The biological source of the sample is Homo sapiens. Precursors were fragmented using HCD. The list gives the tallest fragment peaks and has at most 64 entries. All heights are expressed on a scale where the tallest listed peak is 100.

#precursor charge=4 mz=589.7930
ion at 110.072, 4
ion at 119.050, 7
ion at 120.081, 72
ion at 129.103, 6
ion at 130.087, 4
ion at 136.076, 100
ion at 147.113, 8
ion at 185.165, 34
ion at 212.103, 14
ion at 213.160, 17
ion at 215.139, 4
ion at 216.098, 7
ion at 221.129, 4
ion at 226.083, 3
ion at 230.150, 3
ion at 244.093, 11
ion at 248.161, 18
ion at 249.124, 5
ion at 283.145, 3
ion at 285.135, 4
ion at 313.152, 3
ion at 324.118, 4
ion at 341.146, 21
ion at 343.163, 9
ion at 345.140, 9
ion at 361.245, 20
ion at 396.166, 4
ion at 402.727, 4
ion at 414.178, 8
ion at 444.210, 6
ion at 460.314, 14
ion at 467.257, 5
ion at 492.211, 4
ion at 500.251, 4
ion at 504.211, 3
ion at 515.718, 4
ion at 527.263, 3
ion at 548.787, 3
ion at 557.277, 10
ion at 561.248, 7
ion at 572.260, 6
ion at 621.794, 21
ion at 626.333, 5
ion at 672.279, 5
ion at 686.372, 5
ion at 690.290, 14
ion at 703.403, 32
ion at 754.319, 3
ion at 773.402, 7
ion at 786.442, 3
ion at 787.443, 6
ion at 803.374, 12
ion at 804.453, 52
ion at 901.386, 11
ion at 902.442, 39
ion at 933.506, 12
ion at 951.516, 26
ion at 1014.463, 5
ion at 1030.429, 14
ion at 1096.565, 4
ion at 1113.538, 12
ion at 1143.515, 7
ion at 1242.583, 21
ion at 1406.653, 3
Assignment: VLEFHFEPNEYFTNEVLTK, probability 99%
Modifications: none
Theoretical neutral mass: 2355.1423 Da
Mass error: +0.2 ppm
Explained intensity: 87%
Cleavages seen: 14 of 18
Protein: Nucleosome assembly protein 1-like 1 (NAP1L1, P55209)
Location: 213-231
Peak assignments:
imm. H: 110.072
imm. F: 120.081
y1-H2O: 129.103
y1-NH3: 130.087
imm. Y: 136.076
y1: 147.113
a2: 185.165
internal PN: 212.103
b2: 213.160
internal LT: 215.139
internal TN: 216.098
internal FT-CO: 221.129
internal NE-H2O: 226.083
y2-H2O: 230.150
internal NE: 244.093
y2: 248.161
internal FT: 249.124
internal FH: 285.135
internal EPN: 341.146
internal NEV: 343.163
internal TNE: 345.140
y3: 361.245
internal EFH-H2O: 396.166
y7(2+): 402.727
internal EFH: 414.178
internal TNEV: 444.210
y4: 460.314
y8-H2O(2+): 467.257
internal FTNE: 492.211
b8(2+): 500.251
internal PNEY: 504.211
internal LEFH: 527.263
y9-H2O(2+): 548.787
b9(2+): 557.277
internal EFHF: 561.248
b10(2+): 621.794
b5: 626.333
y6-NH3: 686.372
y6: 703.403
b6: 773.402
y7-H2O: 786.442
y7: 804.453
b7: 902.442
y8-H2O: 933.506
y8: 951.516
y9-H2O: 1096.565
b9: 1113.538
b10: 1242.583